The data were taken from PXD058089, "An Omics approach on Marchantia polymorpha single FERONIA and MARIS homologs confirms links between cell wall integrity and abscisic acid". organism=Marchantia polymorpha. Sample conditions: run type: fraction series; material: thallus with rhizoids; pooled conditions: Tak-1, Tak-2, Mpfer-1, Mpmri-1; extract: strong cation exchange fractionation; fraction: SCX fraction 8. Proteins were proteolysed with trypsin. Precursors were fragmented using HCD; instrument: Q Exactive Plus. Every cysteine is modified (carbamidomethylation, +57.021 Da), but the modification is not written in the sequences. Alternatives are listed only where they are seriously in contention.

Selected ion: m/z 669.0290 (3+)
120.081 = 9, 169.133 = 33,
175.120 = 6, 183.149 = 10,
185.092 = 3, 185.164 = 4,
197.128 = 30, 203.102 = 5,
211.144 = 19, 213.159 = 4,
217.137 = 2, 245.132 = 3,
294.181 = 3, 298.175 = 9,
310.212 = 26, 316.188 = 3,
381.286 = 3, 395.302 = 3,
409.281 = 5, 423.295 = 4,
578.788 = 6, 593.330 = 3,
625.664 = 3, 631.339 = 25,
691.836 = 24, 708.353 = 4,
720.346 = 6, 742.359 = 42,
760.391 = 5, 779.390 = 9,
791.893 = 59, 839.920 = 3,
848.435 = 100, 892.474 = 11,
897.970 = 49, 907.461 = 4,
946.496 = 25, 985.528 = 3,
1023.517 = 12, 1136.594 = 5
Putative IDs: {"IPVLVTPEGGIFESNAIAR with a sodium ion in place of a proton (+21.982 Da); the site is not settled": "90%"}
Peaks accounted for:
- 120.081: imm(F)
- 169.133: PV-CO internal
- 175.120: y1
- 183.149: a2
- 185.164: VL-CO internal
- 197.128: PV internal
- 211.144: b2
- 213.159: VL internal
- 298.175: VTP internal
- 310.212: b3
- 395.302: a4
- 409.281: PVLV internal
- 423.295: b4
- 691.836: y13²⁺
- 742.359: y14²⁺
- 760.391: y7
- 791.893: y15²⁺
- 839.920: y16-NH3²⁺
- 848.435: y16²⁺
- 897.970: y17²⁺
- 907.461: y8
- 946.496: y18²⁺
- 985.528: b10